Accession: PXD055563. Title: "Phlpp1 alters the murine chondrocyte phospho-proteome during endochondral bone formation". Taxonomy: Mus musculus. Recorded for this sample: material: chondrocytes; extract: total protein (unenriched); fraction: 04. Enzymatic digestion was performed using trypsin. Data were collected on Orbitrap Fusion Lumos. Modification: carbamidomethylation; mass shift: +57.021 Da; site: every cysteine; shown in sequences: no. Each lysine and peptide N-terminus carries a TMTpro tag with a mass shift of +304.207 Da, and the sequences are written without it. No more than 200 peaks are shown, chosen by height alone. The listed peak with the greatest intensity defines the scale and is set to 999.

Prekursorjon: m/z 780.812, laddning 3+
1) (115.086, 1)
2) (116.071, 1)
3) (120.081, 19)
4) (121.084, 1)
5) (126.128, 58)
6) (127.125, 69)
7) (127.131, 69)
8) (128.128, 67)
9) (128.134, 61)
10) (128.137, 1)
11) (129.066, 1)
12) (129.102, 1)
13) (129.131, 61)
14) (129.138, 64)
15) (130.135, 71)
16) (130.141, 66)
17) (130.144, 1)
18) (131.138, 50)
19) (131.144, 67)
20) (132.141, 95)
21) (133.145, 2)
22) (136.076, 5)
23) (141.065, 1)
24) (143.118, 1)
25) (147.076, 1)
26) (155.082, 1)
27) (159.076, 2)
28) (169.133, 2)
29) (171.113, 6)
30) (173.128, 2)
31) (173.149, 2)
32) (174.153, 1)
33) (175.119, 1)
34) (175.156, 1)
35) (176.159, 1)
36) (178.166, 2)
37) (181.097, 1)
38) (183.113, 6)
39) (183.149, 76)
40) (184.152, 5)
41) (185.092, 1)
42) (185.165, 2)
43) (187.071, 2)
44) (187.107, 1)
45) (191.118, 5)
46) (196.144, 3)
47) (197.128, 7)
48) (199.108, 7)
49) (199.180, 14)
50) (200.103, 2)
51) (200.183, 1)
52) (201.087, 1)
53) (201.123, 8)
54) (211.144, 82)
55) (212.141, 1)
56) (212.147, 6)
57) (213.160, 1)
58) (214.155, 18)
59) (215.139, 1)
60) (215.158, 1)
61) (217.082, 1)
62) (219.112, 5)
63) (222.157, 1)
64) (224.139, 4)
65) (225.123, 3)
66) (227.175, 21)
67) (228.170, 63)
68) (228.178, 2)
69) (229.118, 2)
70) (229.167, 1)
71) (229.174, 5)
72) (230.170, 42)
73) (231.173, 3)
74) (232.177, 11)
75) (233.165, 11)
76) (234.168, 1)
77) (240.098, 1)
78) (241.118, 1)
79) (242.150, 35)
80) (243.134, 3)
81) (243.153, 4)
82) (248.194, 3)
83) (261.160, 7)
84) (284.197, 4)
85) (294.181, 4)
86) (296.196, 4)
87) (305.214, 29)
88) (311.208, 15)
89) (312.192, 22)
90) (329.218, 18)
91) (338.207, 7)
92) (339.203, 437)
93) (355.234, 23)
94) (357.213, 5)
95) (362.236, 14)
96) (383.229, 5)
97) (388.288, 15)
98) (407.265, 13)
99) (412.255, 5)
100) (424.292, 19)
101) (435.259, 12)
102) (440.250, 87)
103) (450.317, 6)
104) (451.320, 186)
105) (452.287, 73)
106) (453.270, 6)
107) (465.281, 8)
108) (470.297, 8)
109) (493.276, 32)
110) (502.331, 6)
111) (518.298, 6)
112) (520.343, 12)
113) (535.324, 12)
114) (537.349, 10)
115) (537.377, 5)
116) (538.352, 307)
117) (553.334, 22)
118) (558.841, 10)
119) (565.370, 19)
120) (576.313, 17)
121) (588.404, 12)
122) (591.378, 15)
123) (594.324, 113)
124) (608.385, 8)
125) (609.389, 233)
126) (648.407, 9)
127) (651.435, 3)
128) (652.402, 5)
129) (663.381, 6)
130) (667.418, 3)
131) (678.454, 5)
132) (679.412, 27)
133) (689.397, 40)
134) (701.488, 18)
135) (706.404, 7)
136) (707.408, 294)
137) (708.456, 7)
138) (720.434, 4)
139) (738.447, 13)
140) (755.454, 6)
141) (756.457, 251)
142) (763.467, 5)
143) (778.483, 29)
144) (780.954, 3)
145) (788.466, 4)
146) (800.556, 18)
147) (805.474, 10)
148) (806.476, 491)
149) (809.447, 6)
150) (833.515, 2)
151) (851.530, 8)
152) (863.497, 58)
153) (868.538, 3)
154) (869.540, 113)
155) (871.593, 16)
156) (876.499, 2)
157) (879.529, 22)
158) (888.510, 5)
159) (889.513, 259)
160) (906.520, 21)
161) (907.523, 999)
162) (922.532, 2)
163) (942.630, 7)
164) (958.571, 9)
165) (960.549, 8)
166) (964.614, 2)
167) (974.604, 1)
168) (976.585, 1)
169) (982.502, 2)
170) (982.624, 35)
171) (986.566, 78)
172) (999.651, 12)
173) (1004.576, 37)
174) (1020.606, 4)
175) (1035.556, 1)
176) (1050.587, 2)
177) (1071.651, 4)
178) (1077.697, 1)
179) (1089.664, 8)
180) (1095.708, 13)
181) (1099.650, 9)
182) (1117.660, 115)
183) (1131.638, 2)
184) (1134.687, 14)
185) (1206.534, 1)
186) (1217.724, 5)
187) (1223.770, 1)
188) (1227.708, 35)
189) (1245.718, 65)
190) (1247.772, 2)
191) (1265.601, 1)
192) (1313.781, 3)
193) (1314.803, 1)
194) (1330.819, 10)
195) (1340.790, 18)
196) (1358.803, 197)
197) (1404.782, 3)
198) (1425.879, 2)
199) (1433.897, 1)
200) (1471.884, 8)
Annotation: {"120.081": "immonium F", "121.084": "immonium F isotope", "126.128": "tag reporter", "127.125": "tag reporter", "127.131": "tag reporter", "128.128": "tag reporter", "128.134": "tag reporter", "128.137": "tag reporter", "129.131": "tag reporter", "129.138": "tag reporter", "130.135": "tag reporter", "130.141": "tag reporter", "130.144": "tag reporter", "131.138": "tag reporter", "131.144": "tag reporter", "132.141": "tag reporter", "133.145": "tag reporter", "141.065": "int(AS-H2O)", "159.076": "int(AS)", "171.113": "int(TP-CO)", "173.128": "int(VT-CO)", "181.097": "int(TP-H2O)", "183.113": "int(VT-H2O)", "183.149": "int(PL-CO)", "184.152": "int(PL-CO) isotope", "185.165": "int(LV-CO)", "191.118": "int(FA-CO)", "197.128": "int(TL-H2O)", "199.108": "int(TP)", "199.180": "int(LL-CO)", "200.183": "int(LL-CO) isotope", "201.123": "int(VT)", "211.144": "int(PL)", "212.147": "int(PL) isotope", "213.160": "int(LV)", "214.155": "int(LQ-CO)", "215.139": "int(TL)", "215.158": "int(LQ-CO) isotope", "219.112": "int(FA)", "227.175": "int(LL)", "228.178": "int(LL) isotope", "233.165": "int(LF-CO)", "234.168": "int(LF-CO) isotope", "242.150": "int(LQ)", "243.153": "int(LQ) isotope", "261.160": "int(LF)", "294.181": "int(TPL-H2O)", "296.196": "y3-H2O++", "305.214": "cleaved tag", "312.192": "int(TPL)", "339.203": "int(PLQ)", "355.234": "int(LQL)", "362.236": "b1", "440.250": "int(TPLQ)", "451.320": "y1", "452.287": "int(PLQL)", "465.281": "a2", "493.276": "b2", "520.343": "y2-H2O", "538.352": "y2", "565.370": "int(PLQLL)", "576.313": "b3-H2O", "591.378": "y3-H2O", "594.324": "b3", "609.389": "y3", "678.454": "int(PLQLLL)", "679.412": "a4", "689.397": "b4-H2O", "707.408": "b4", "708.456": "y10-H2O++", "738.447": "y4-H2O", "756.457": "y4", "778.483": "a5", "788.466": "b5-H2O", "806.476": "b5", "851.530": "y5-H2O", "869.540": "y5", "879.529": "a6", "889.513": "b6-H2O", "907.523": "b6", "964.614": "y6-H2O", "976.585": "a7", "982.624": "y6", "986.566": "b7-H2O", "1004.576": "b7", "1077.697": "y7-H2O", "1089.664": "a8", "1095.708": "y7", "1099.650": "b8-H2O", "1117.660": "b8", "1217.724": "a9", "1223.770": "y8", "1227.708": "b9-H2O", "1245.718": "b9", "1340.790": "b10-H2O", "1358.803": "b10", "1433.897": "y10", "1471.884": "b11"}
Assignment: GMTLVTPLQLLLFASK
Conf.: secure
PTMs: only the fixed ones
Chemical formula: C97[13C]14H188N20[15N]4O27S
Theoretical neutral mass: 2339.4148 Da
Share of listed intensity explained: 89%
Bonds covered: 15 of 15
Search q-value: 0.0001
Protein's organism: Mus musculus
Order taken from the database: none